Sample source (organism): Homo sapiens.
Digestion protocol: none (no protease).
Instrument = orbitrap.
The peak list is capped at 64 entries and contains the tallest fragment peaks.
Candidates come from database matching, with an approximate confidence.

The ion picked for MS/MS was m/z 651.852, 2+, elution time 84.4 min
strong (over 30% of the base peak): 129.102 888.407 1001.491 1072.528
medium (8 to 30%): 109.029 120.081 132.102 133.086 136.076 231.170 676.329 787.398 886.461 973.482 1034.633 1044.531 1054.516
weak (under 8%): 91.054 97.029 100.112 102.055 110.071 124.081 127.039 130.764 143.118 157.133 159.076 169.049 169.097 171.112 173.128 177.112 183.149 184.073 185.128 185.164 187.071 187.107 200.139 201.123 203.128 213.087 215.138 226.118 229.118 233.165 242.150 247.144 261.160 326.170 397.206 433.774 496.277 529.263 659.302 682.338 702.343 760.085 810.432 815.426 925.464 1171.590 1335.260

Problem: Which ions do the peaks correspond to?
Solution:
  132.102 y1 +L
  231.170 y2 +V
  187.071 b2 +GE
  529.263 b5 +VKD
  676.329 b6 +F
  888.407 b8 +PD
  1001.491 b9 +L
  1072.528 b10 +A
  1171.590 b11 +V
  397.206 b4-17
  659.302 b6-17
  1054.516 b10-18
  159.076 a2
  1044.531 a10
  143.118 internal-AV-28
  157.133 internal-LA-28
  171.112 internal-AV
  185.128 internal-LA
  201.123 internal-EV-28
  213.087 internal-PD
  229.118 internal-EV
  326.170 internal-PDL
  496.277 internal-PDLAV
  102.055 E immonium
  120.081 F immonium

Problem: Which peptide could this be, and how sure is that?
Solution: GEVKDFPDLAVL - near certain

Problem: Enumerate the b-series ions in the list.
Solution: b2, b5, b6, b8, b9, b10 and b11.

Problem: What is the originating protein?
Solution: ADP-ribosylation factor-binding protein GGA2 (GGA2, Q9UJY4), residues 599 to 610.